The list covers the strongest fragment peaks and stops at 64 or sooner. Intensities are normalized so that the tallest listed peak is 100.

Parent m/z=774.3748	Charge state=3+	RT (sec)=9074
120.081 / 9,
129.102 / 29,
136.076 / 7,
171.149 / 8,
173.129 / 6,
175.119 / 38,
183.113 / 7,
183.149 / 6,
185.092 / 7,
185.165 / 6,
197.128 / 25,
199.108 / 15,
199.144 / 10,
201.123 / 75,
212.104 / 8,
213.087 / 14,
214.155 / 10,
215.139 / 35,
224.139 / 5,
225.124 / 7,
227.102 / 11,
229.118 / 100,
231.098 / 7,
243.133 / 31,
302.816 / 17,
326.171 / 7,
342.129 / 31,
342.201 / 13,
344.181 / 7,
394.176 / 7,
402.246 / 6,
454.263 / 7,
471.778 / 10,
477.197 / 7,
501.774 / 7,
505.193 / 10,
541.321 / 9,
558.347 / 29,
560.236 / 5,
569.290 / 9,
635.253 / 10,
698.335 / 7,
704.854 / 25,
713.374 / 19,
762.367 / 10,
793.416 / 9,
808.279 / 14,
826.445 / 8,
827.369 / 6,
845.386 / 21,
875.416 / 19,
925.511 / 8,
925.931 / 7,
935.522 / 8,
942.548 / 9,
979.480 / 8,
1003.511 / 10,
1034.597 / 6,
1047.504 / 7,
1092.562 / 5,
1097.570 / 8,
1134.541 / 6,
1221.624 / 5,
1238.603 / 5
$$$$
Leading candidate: VEIETPEDYMGDVIGDLNRR
Confidence: strong
Alternative assignments: none
Theoretical neutral mass: 2320.1005 Da
Precursor error: +0.9 ppm
Intensity explained: 63%
Bond coverage: 9 of 19
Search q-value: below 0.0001
Protein match: Elongation factor G (fusA, B4EYV7)
Taxon: Proteus mirabilis
Order not fixed by the main ion series: V1-E2, P6-E7, Y9-D12, V13-D16, L17-R19
Ion assignments:
imm Y	136.076
y1	175.119
TP internal	199.108
a2	201.123
ET-H2O internal	213.087
EI-CO internal	215.139
EI-H2O internal	225.124
PE internal	227.102
b2	229.118
ET internal	231.098
EI internal	243.133
IET-H2O internal	326.171
PED internal	342.129
b3	342.201
IET internal	344.181
y8²⁺	471.778
PEDY internal	505.193
y4-NH3	541.321
y4	558.347
y18³⁺	698.335
y12²⁺	704.854
y6-NH3	713.374
y13²⁺	762.367
y7-NH3	826.445
y15²⁺	875.416
y16²⁺	925.931
y8	942.548
y10-NH3	1097.570

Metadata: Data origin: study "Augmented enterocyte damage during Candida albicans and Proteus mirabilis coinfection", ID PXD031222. The study covers Candida albicans and Proteus mirabilis HI4320. Experimental condition: strain: HI4320; medium: KBM cell culture medium; treatment: none (unconditioned medium); time: 5 h. The digest was prepared with trypsin. Recorded on Q Exactive HF.